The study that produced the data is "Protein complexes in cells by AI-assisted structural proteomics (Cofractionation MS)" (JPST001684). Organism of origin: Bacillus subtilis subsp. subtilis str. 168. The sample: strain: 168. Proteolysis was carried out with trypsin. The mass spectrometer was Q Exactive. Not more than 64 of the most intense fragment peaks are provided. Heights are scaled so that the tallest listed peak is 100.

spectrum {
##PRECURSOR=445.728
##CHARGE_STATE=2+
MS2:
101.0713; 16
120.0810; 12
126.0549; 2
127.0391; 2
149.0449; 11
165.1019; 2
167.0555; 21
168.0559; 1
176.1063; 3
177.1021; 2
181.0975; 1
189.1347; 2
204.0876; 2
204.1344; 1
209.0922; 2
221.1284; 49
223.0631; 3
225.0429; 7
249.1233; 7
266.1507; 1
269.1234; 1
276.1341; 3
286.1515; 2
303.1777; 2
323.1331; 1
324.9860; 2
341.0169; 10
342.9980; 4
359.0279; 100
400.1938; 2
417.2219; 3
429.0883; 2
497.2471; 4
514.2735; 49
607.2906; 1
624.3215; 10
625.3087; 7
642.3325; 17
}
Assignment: TFQPNNR(+14.02) (90%)
Mods: methylation on R7 | Calculated mass: 889.4406 Da
Peak identities: 189.1347 (y1) | 303.1777 (y2) | 417.2219 (y3) | 514.2735 (y4) | 642.3325 (y5) | 249.1233 (b2) | 286.1515 (y2-NH3) | 400.1938 (y3-NH3) | 497.2471 (y4-NH3) | 625.3087 (y5-NH3) | 221.1284 (a2) | 276.1341 (internal FQ) | 101.0713 (imm. Q) | 120.0810 (imm. F)